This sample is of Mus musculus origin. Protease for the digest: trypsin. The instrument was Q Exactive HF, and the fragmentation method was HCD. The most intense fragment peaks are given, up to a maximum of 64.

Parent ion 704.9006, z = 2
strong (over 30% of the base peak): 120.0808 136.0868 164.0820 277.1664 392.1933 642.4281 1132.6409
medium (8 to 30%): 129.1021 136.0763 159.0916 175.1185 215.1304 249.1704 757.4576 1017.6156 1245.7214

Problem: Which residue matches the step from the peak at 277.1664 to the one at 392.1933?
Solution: The observed gap, 115.0269, agrees with the residue mass of aspartate (D), 115.0269.

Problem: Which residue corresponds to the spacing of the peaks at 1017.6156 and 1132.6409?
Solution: gap=115.0253; residue=aspartate (D); residue mass=115.0269

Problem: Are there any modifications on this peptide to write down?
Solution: Yes: an acetaldehyde adduct on the N-terminus.

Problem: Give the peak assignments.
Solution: 175.1185: y1 | 642.4281: y6 | 757.4576: y7 | 1017.6156: y9 | 1132.6409: y10 | 1245.7214: y11 | 164.0820: b1 | 277.1664: b2 | 392.1933: b3 | 136.0868: a1 | 249.1704: a2 | 120.0808: immonium F

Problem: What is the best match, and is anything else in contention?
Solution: [Delta:H(2)C(2)]-HLDFLDILLGAR
Assignment confidence: highly likely